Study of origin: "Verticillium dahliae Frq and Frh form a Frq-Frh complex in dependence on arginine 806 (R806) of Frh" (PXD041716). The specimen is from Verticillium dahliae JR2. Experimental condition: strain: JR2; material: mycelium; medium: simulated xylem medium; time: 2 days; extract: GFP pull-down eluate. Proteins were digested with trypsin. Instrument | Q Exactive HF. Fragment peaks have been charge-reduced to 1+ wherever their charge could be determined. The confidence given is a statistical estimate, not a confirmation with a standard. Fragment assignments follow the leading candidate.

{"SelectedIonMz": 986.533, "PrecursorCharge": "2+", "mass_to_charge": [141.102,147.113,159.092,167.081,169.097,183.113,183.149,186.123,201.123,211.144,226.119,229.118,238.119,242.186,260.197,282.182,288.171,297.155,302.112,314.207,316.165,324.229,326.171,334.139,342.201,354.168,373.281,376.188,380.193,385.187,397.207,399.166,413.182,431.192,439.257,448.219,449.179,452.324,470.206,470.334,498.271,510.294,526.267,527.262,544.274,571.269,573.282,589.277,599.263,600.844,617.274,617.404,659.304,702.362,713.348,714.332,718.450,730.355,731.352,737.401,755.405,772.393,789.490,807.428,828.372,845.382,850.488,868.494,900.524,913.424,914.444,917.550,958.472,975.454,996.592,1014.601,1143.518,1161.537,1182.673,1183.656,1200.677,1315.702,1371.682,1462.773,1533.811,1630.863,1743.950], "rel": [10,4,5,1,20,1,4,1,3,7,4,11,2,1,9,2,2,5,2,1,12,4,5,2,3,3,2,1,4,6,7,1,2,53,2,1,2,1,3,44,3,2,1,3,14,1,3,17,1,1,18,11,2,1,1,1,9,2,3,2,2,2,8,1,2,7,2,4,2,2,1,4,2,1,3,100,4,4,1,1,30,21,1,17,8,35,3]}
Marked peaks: 1014.601: y(9), 431.192: int PAFD, 470.334: y(4), 1630.863: y(14), 1200.677: y(10), 1315.702: y(11), 169.097: int PA, 617.274: int PAFDW, 1462.773: y(12), 316.165: int PAF, 617.404: y(5), 229.118: b(2), 141.102: int PA-28, 718.450: y(6), 260.197: y(2), 1533.811: y(13), 789.490: y(7), 211.144: int IP, 397.207: int DIPA, 159.092: imm(W), 326.171: int DIP, 297.155: int PQA, 147.113: y(1), 226.119: int PQ, 183.149: int IP-28, 917.550: y(8), 324.229: int PLL, 342.201: b(3), 996.592: y(9)-18, 201.123: a(2), 1743.950: y(15), 439.257: b(4), 282.182: int IPA, 449.179: int FDW, 334.139: int AFD, 958.472: b(8), 373.281: y(3), 772.393: b(7), 302.112: int DW, 900.524: y(8)-17, 510.294: b(5), 448.219: int QATF, 399.166: int DWP, 807.428: y(14)-17(2+), 1183.656: y(10)-17, 242.186: y(2)-18, 314.207: a(3), 1182.673: y(10)-18, 452.324: y(4)-18, 600.844: y(10)(2+)
Leading candidate: LDIPAFDWPQATFPLLK [firm, 99%]
Modified residues: none | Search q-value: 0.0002 | Precursor neutral mass: 1971.051 Da | Stretches of unproven order: L1-D2